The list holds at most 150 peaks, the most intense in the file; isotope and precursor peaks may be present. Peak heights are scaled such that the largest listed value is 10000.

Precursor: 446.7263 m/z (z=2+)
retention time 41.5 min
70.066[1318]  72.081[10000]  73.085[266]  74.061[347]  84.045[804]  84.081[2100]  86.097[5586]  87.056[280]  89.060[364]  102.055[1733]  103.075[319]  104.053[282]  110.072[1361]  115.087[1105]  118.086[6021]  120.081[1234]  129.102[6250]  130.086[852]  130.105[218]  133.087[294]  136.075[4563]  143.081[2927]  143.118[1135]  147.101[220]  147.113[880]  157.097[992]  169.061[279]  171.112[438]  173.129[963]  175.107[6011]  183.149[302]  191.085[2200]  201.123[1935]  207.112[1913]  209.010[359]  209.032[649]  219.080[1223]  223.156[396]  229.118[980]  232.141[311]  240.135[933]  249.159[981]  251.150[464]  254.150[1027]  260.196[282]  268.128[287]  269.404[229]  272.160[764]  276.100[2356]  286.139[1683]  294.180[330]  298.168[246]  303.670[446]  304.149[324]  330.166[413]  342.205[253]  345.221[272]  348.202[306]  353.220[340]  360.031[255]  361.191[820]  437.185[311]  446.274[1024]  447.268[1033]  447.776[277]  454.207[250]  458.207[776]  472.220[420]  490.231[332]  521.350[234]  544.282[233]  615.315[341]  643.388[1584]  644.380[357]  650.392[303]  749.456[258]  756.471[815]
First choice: SMGITVEGV (confidence 0.99)
Precursor mass error: +1.0 ppm
Explained intensity: 53%
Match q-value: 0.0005
Precursor neutral mass: 891.438 Da
What each peak is:
72.081	imm(V)
118.086	y1
175.107	y2
86.097	imm(L/I)
276.100	b3
191.085	a2
201.123	int. TV
102.055	imm(E)
286.139	y3-H2O
219.080	b2
143.118	int. GI-CO
254.150	int. GIT-H2O
157.097	y2-H2O
229.118	int. VE
173.129	int. TV-CO
84.045	imm(E-H2O)
272.160	int. GIT
171.112	int. GI
472.220	b5-H2O
330.166	int. TVE
74.061	imm(T)
490.231	b5
304.149	y3
104.053	imm(M)
73.085	imm(V) iso1

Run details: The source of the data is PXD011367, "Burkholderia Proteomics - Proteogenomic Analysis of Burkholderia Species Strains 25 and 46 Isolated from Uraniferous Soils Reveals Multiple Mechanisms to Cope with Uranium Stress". The sample was taken from Burkholderia sp. H5.7(2011). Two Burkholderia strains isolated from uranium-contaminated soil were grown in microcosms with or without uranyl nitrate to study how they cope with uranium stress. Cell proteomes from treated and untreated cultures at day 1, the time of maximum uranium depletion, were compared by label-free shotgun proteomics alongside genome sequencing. For digestion, trypsin was used. Mass spectrometer used: Q Exactive.